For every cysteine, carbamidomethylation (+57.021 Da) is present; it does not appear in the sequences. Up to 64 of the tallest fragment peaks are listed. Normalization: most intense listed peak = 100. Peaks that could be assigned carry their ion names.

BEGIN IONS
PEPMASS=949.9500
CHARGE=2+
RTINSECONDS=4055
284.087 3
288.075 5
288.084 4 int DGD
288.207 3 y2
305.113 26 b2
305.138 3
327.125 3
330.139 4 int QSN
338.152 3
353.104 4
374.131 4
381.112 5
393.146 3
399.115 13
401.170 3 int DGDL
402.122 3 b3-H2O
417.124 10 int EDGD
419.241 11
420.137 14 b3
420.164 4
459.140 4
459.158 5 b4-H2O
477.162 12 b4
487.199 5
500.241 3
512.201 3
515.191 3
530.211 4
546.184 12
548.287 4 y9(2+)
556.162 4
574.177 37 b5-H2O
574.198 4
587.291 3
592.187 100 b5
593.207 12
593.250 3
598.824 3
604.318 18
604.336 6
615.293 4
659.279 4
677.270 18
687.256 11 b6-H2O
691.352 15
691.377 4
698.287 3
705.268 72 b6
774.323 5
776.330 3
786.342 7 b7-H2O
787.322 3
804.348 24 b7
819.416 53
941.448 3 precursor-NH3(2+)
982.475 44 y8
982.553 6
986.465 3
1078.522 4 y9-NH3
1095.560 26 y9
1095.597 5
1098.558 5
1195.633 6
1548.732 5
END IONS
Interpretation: [Formyl]-FEDGDLVLFQSNAM[Oxidation]LR (highly likely)
Modifications: formylation on the N-terminus and oxidation on M14 | Monoisotopic mass: 1897.8880 Da | Mass error: -1.4 ppm | Precursor neutral mass: 1897.885 Da | Order not fixed by the main ion series: F1-E2, F9-M14, L15-R16

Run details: Sample conditions: extract: PBS wash with protease inhibitors. Protein cleavage by trypsin. Mass spectrometer: timsTOF Pro.